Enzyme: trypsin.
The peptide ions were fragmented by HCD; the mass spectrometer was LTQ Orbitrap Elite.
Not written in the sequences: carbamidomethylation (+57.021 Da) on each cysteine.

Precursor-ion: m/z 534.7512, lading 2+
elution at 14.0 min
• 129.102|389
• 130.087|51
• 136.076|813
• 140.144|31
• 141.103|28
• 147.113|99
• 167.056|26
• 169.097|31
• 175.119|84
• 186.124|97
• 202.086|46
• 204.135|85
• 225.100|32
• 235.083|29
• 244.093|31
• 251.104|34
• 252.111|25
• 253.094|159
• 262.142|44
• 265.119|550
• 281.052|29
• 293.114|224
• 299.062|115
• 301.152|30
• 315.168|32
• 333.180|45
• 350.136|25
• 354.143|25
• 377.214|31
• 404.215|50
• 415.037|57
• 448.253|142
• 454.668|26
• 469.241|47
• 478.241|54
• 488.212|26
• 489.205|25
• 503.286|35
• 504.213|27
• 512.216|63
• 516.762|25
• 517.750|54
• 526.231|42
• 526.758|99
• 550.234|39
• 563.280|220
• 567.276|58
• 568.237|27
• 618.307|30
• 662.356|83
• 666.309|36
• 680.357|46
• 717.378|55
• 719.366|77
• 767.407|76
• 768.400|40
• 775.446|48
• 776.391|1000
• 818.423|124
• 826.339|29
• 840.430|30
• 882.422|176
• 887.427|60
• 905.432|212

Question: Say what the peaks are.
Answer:
175.119 → y1+
377.214 → y3+
448.253 → y4+
563.280 → y5+
719.366 → y7+
776.391 → y8+
905.432 → y9+
293.114 → b2+
350.136 → b3+
887.427 → y9-H2O+
488.212 → b5-H2O+
265.119 → a2+
244.093 → int EGG
136.076 → imm(Y)

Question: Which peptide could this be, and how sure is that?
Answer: YEGGVDATTR (99%)

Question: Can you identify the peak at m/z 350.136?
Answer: m/z 350.136, ion b3+, the first 3 residues (YEG), charge 1+.

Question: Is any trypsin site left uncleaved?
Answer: No.